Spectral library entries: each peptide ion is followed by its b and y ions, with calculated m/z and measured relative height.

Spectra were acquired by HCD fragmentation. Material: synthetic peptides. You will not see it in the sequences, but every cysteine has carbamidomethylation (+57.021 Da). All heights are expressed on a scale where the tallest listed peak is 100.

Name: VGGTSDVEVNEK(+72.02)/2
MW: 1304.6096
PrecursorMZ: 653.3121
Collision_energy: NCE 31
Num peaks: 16
157.097 100 b2
214.119 52 b3
315.166 24 b4
395.203 7 y6^2
496.233 4 y8^2
517.225 39 b6
561.288 1 y4
616.294 23 b7
690.330 60 y5
789.399 44 y6
904.426 48 y7
991.458 62 y8
1087.490 2 b11
1092.505 8 y9
1149.527 25 y10
1206.548 66 y11

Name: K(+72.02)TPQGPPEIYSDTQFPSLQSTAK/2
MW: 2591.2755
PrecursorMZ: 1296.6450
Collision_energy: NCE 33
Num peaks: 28
147.113 6 y1
218.150 6 y2
302.171 21 b2
319.198 8 y3
399.224 3 b3
406.230 24 y4
527.282 5 b4
534.288 15 y5
584.304 8 b5
647.372 11 y6
681.357 1 b6
734.404 7 y7
831.457 100 y8
907.452 2 b8
978.525 32 y9
1004.997 44 y18^2
1020.536 3 b9
1033.507 7 y19^2
1094.034 1 b19^2
1106.584 6 y10
1137.550 10 b20^2
1146.063 28 y21^2
1207.632 25 y11
1322.659 10 y12
1409.691 28 y13
1572.754 26 y14
1685.838 6 y15
1911.933 9 y17

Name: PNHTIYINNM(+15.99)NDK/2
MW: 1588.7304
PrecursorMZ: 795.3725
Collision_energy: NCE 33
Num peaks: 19
147.113 34 y1
212.103 40 b2
262.140 42 y2
349.162 80 b3
376.183 32 y3
450.210 86 b4
563.294 37 b5
637.261 33 y5
689.825 33 y11^2
726.357 32 b6
746.846 16 y12^2
751.304 58 y6
839.441 12 b7
864.388 44 y7
953.484 33 b8
1027.451 100 y8
1140.535 67 y9
1241.583 63 y10
1378.642 20 y11

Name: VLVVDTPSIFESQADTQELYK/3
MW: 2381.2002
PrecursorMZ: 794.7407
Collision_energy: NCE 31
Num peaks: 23
147.113 53 y1
213.160 100 b2
310.176 24 y2
312.228 39 b3
411.297 6 b4
423.260 23 y3
526.324 22 b5
552.303 30 y4
627.371 27 b6
680.361 7 y5
781.409 16 y6
786.383 17 y13^2
811.456 8 b8
896.436 30 y7
924.540 18 b9
928.949 2 y16^2
967.473 46 y8
1071.609 7 b10
1095.532 15 y9
1182.564 16 y10
1200.651 3 b11
1311.606 2 y11
1458.675 23 y12

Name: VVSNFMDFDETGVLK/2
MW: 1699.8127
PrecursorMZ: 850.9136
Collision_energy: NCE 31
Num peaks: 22
147.113 51 y1
199.144 83 b2
260.197 38 y2
286.176 40 b3
400.219 25 b4
416.287 24 y4
517.334 43 y5
547.287 14 b5
646.377 26 y6
651.308 1 y11^2
761.404 24 y7
801.379 1 y14^2
908.472 55 y8
940.423 2 b8
1023.499 64 y9
1154.540 100 y10
1301.608 24 y11
1415.651 10 y12
1441.630 2 b13
1502.683 26 y13
1554.714 1 b14
1601.752 1 y14